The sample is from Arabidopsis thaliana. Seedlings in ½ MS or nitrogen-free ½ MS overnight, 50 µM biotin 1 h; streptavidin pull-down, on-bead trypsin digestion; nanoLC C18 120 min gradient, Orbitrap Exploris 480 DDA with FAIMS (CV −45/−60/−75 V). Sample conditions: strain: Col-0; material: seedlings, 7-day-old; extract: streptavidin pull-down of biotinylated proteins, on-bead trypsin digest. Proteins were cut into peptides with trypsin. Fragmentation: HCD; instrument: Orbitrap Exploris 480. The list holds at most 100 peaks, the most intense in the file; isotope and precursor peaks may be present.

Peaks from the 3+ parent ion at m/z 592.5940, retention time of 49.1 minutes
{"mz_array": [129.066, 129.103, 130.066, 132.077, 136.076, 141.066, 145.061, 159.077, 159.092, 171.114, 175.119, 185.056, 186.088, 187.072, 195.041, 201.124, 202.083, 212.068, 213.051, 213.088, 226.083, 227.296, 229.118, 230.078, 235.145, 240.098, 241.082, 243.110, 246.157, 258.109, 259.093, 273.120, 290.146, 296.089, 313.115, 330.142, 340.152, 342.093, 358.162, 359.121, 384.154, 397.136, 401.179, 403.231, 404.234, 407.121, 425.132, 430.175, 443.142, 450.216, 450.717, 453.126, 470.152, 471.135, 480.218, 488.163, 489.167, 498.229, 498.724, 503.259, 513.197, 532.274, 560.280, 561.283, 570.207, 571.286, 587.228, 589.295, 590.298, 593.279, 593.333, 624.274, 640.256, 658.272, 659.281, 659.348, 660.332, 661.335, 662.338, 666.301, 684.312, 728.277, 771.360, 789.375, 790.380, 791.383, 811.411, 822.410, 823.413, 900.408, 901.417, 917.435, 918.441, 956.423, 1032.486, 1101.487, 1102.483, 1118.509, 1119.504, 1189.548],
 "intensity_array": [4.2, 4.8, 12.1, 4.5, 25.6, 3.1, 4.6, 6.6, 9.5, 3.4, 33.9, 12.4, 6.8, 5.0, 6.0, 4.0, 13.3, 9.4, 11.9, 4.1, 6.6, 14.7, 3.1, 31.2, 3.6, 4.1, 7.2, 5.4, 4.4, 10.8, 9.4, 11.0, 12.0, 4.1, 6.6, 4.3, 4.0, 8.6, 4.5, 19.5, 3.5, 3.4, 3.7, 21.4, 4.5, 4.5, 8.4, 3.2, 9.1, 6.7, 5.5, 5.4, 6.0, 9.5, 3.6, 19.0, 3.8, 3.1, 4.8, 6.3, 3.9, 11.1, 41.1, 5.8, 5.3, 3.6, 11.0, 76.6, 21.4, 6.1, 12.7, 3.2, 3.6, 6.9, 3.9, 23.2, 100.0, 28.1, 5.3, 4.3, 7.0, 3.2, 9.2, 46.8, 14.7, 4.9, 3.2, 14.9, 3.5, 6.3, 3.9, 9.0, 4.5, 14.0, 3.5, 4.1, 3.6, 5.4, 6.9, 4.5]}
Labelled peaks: 129.066 internal-AG, 141.066 internal-AS-18, 159.077 internal-AS, 171.114 internal-VA, 175.119 y1, 187.072 internal-GE, 201.124 internal-EV-28, 202.083 a2, 212.068 b2-18, 213.051 b2-17, 229.118 internal-EV, 230.078 b2, 240.098 internal-QE-18, 241.082 internal-EE-18, 243.110 internal-NQ, 258.109 internal-QE, 259.093 internal-EE, 273.120 y2-17, 290.146 y2, 330.142 internal-SNQ, 340.152 internal-EEV-18, 342.093 b3-17, 358.162 internal-EEV, 359.121 b3, 401.179 internal-ASNQ, 403.231 y3, 404.234 y3 13C, 450.216 y8-18^2, 450.717 y8-18^2 13C, 470.152 b4-18, 471.135 b4-17, 488.163 b4, 489.167 b4 13C, 532.274 y4, 570.207 b5-17, 571.286 y5-18, 587.228 b5, 589.295 y5, 590.298 y5 13C, 640.256 b6-18, 658.272 b6, 659.281 b6 13C, 660.332 y6, 661.335 y6 13C, 662.338 y6 13C2, 728.277 b7-17, 771.360 y7-18, 789.375 y7, 790.380 y7 13C, 791.383 y7 13C2, 900.408 y8-17, 901.417 y8-17 13C, 917.435 y8, 918.441 y8 13C, 1101.487 y10-17, 1102.483 y10-17 13C, 1118.509 y10, 1119.504 y10 13C, 1189.548 y11
Best candidate: DNEEVASNQEAGEIDR
Confidence in the match: almost certain
Other contenders: none
Modifications: none
Theoretical neutral mass: 1774.7606 Da
Share of listed intensity explained: 68%
Protein: Probable disease resistance protein At5g45490 (At5g45490, Q9FHI7)
Residues: 165-180
Order not shown by the fragments: D1-N2, S7-N8